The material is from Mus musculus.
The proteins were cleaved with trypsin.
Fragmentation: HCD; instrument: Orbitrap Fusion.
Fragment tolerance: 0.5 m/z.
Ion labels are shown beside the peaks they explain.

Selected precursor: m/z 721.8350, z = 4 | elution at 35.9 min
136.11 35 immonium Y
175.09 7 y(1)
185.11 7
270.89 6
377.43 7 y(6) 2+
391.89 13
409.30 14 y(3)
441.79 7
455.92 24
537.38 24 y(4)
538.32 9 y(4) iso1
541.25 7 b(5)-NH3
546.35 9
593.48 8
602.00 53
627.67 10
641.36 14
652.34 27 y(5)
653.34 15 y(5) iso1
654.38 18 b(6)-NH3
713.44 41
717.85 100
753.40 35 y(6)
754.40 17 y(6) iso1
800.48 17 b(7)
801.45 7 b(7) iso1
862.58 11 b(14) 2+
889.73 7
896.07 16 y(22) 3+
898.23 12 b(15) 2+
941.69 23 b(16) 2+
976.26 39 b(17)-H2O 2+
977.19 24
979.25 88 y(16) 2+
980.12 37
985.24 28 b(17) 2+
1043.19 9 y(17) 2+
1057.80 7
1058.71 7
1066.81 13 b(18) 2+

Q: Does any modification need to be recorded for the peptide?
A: The answer is no.

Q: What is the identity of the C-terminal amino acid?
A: Arginine [R].

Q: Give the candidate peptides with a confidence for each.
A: QASRDLEQPSYRYEASSYTDQFSR, probability 0.99